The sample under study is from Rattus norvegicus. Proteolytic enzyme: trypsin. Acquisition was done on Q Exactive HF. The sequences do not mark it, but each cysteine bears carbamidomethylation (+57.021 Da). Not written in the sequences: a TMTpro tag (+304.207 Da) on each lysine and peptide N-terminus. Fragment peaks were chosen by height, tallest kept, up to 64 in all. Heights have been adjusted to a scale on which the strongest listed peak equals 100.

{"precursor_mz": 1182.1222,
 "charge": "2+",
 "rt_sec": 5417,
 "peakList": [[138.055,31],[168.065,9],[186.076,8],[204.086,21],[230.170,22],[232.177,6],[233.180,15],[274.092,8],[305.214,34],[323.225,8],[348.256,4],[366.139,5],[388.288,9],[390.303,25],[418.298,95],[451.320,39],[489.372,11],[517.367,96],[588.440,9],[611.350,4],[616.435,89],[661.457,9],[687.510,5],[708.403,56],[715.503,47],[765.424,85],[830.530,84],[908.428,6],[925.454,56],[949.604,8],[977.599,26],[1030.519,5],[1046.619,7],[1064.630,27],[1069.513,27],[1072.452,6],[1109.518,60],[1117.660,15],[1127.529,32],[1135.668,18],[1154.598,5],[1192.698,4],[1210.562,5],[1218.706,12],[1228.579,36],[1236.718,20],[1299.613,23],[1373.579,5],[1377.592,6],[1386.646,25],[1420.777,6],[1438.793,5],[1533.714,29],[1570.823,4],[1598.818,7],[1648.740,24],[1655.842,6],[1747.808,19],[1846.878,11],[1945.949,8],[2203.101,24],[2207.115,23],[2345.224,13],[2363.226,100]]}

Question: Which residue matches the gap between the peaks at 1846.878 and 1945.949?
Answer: Observed 99.071, residue mass 99.068, matched to valine (V).

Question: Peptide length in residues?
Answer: 15 residues in total.

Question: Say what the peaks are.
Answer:
mz,ion
451.320,y1
611.350,y2
708.403,y3
765.424,y4
925.454,y5
1127.529,y6
1228.579,y7
1299.613,y8
1386.646,y9
1533.714,y10
1648.740,y11
1747.808,y12
1846.878,y13
1945.949,y14
418.298,b1
517.367,b2
616.435,b3
715.503,b4
830.530,b5
977.599,b6
1064.630,b7
1135.668,b8
1236.718,b9
1438.793,b10
1598.818,b11
1655.842,b12
908.428,y5-NH3
1210.562,y7-H2O
1046.619,b7-H2O
1117.660,b8-H2O
1218.706,b9-H2O
1420.777,b10-H2O
390.303,a1
489.372,a2
588.440,a3
687.510,a4
949.604,a6
1570.823,a11
2363.226,precursor
305.214,tag ion

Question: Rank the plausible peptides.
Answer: LVVVDFSATW(+15.99)CGPCK
Confidence: 90%

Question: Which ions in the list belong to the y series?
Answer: y1, y2, y3, y4, y5, y6, y7, y8, y9, y10, y11, y12, y13 and y14.